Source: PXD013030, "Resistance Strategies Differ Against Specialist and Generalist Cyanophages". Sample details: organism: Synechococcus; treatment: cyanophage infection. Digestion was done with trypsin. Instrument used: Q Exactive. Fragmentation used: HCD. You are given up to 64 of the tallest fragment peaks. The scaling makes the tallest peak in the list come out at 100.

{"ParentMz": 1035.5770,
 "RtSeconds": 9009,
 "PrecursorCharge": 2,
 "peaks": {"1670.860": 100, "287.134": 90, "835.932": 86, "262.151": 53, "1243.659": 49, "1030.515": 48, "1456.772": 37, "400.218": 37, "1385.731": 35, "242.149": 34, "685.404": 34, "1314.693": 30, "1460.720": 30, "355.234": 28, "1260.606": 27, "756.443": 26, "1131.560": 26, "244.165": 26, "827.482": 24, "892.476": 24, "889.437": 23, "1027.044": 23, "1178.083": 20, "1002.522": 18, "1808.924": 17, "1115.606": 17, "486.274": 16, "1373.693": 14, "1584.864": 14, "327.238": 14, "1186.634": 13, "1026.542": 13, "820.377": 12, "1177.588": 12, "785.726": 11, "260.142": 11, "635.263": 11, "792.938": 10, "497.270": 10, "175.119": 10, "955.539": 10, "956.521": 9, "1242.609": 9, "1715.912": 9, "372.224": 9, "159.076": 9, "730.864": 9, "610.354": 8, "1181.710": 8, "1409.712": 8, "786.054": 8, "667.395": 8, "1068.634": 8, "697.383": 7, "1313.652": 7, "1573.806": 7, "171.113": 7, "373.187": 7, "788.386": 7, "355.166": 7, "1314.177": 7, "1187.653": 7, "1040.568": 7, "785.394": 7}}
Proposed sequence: AVAIMKAAAGALITNTNSQPK
Probability: 99%
Elemental formula: C89H156N26O28S
Theoretical neutral mass: 2069.1303 Da
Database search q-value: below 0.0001
Annotated peaks: 171.11 -> b2, 242.15 -> b3, 244.17 -> y2, 327.24 -> a4, 355.23 -> b4, 372.22 -> y3, 486.27 -> b5, 667.40 -> b7-H2O, 685.40 -> b7, 756.44 -> b8, 788.39 -> y7, 792.94 -> y16 2+, 827.48 -> b9, 889.44 -> y8, 955.54 -> b11, 1002.52 -> y9, 1115.61 -> y10, 1181.71 -> b13, 1186.63 -> y11, 1243.66 -> y12, 1314.69 -> y13, 1385.73 -> y14, 1456.77 -> y15, 1584.86 -> y16, 1715.91 -> y17